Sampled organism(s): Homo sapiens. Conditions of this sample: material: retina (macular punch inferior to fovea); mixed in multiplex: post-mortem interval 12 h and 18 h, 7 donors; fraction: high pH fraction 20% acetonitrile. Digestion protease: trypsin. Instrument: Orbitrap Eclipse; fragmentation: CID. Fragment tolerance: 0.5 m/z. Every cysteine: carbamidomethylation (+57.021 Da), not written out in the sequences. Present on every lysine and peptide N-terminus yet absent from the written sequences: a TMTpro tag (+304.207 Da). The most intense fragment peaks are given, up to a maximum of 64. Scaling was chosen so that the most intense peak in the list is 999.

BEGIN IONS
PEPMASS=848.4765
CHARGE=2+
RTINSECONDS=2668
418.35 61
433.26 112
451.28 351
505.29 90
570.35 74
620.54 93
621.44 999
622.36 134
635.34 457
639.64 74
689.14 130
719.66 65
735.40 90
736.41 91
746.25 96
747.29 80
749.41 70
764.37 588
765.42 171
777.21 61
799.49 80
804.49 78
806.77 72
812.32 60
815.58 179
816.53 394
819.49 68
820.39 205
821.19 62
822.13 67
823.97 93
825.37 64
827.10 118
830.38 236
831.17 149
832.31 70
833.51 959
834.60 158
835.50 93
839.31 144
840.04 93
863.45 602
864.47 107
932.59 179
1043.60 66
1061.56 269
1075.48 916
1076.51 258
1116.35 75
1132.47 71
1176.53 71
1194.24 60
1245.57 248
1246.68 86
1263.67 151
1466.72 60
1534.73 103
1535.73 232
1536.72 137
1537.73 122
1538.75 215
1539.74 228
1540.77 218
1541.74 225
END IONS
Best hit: QSDEVPDGIK, 99%
Modified residues: only the fixed ones; Elemental formula: C61[13C]14H124N14[15N]4O25; Matched intensity: 61%; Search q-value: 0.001; Taxon: Homo sapiens; Measured neutral mass: 1694.938 Da; Cleavage: one end was not made by the enzyme
Assignments:
451.28	y1 +K
621.44	y3 +GI
736.41	y4 +D
833.51	y5 +P
932.59	y6 +V
1061.56	y7 +E
1176.53	y8 +D
1263.67	y9 +S
433.26	b1 +Q
635.34	b3 +SD
764.37	b4 +E
863.45	b5 +V
1075.48	b7 +PD
1132.47	b8 +G
1245.57	b9 +I
815.58	y5-H2O
1043.60	y7-H2O
839.31	prec-H2O^2+
622.36	y3 isotope
765.42	b4 isotope
834.60	y5 isotope
864.47	b5 isotope
1076.51	b7 isotope